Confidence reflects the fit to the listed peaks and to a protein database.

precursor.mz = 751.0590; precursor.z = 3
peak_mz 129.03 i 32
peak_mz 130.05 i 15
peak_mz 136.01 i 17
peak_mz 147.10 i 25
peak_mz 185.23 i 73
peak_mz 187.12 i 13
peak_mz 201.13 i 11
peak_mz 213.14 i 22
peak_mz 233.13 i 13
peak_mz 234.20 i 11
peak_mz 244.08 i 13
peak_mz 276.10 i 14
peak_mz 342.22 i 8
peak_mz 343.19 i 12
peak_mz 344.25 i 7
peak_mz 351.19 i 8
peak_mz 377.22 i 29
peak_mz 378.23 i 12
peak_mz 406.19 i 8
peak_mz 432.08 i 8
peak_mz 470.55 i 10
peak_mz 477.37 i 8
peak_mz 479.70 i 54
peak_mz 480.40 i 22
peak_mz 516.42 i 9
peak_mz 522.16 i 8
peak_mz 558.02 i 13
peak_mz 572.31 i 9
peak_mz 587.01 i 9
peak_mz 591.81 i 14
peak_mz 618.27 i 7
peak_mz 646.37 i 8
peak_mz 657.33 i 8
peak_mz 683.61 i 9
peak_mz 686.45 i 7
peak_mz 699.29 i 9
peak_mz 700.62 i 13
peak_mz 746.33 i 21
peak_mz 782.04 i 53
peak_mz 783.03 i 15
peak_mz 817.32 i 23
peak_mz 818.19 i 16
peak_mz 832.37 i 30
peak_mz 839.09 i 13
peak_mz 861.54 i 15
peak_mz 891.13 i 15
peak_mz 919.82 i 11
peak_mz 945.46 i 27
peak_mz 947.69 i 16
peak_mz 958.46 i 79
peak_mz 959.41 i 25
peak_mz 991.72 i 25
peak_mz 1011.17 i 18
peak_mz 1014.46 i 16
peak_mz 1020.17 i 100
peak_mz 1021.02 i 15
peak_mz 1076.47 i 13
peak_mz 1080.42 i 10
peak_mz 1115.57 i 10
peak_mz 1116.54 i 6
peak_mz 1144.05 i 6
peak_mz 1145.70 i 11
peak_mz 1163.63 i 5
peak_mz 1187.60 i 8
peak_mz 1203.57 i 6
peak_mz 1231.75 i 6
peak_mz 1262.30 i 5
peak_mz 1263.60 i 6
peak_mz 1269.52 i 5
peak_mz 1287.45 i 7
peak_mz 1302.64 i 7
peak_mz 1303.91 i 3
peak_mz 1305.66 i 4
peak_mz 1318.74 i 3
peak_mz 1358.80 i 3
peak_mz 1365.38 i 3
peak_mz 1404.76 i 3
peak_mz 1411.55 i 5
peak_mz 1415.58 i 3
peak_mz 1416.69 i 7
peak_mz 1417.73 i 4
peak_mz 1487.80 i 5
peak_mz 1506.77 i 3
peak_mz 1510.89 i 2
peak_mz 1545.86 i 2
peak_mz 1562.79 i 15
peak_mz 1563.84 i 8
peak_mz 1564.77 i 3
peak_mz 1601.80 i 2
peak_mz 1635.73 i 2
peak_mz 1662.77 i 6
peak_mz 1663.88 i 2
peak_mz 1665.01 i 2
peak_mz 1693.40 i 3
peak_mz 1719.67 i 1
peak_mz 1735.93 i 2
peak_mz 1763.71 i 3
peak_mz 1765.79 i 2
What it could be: {"VIGSNFAPTVERDEFLVTEK": "confident"}
PTMs: none
Chemical formula: C101H159N25O33
Monoisotopic mass: 2250.1532 Da
Intensity explained: 41%
Order not shown by the fragments: S4-N5, P8-E11, R12-F15, L16-V17
Fragment ions: 1020.17: y18^2, 185.23: a2, 782.04: y13^2, 129.03: y1-H2O, 832.37: b15^2, 377.22: y3, 991.72: y17^2, 147.10: y1, 817.32: y14^2, 213.14: b2, 1011.17: y18-H2O^2, 891.13: y15^2, 1562.79: y13, 276.10: y2, 1076.47: y19^2, 1115.57: b11, 572.31: y5-NH3, 1563.84: y13 M+1, 618.27: b6, 1662.77: b15, 1116.54: b11 M+1, 1663.88: b15 M+1

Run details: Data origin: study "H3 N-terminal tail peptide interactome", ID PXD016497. The sample was obtained from Xenopus laevis. Sample details: material: egg extract; extract: biotinylated H3.3 N-terminal tail peptide pull-down, streptavidin beads. Digestion was done with trypsin. The instrument was Orbitrap Fusion, and the fragmentation method was HCD. Fragments were measured at unit resolution, so match them within 0.5 m/z.